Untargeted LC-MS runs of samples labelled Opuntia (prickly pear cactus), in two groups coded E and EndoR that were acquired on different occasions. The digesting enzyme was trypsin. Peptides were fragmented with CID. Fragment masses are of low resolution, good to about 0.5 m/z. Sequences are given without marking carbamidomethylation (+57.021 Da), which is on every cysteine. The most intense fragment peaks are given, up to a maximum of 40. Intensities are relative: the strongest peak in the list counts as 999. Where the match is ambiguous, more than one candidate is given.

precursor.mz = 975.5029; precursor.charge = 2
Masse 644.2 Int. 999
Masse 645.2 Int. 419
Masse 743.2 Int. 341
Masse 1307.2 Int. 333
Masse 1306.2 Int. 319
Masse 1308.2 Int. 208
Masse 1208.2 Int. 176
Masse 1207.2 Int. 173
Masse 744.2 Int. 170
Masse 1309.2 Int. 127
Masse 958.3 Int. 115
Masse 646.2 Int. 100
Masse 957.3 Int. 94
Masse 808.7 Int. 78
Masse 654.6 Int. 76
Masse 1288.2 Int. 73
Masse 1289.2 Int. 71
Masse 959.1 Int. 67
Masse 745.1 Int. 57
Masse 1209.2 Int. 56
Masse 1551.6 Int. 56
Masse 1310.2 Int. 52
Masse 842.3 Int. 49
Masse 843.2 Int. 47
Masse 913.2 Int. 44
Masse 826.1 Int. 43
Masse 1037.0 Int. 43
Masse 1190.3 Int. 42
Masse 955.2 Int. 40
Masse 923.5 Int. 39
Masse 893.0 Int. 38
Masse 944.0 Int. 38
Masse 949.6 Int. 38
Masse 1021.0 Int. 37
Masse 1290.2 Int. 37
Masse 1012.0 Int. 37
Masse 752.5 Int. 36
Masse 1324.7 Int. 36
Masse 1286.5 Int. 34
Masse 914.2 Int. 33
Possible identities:
* IWVYSGDTDAVVPVTATR (confidence 90%)
Calculated mass: 1948.9894 Da
Precursor neutral mass: 1948.991 Da
Order not fixed by the main ion series: I1-V3, Y4-D9, P13-R18
Assigned peaks: {"644.2": "y6", "743.2": "y7 +V", "842.3": "y8 +V", "913.2": "y9 +A", "1551.6": "y15", "1207.2": "b11", "1190.3": "b11-NH3", "645.2": "y6 isotope", "744.2": "y7 isotope", "914.2": "y9 isotope"}